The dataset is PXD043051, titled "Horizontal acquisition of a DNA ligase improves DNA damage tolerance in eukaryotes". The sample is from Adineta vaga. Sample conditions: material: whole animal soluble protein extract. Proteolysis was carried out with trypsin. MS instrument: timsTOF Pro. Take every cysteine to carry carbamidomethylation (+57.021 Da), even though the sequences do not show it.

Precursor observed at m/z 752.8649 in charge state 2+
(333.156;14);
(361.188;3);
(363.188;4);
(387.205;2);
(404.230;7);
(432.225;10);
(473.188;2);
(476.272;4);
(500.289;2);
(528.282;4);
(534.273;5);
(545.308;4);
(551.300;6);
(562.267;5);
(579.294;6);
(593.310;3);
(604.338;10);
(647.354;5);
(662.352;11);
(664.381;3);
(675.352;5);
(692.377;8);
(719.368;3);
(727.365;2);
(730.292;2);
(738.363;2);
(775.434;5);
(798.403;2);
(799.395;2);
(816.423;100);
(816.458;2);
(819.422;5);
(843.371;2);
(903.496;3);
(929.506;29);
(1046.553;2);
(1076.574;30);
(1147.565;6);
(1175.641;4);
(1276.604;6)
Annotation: 363.188 y3 +SEK, 476.272 y4 +L, 662.352 y5 +W, 775.434 y6 +I, 903.496 y7 +Q, 1147.565 y9 +DE, 1276.604 y10 +E, 473.188 b4, 730.292 b6 +EQ, 843.371 b7 +I
Best candidate: DIEDEQIWLSEK
Estimated confidence: very likely
Chemical formula: C66H101N15O25
Calculated monoisotopic mass: 1503.7093 Da
Precursor mass error: +3.9 ppm
Order not shown by the fragments: D1-I2, S10-K12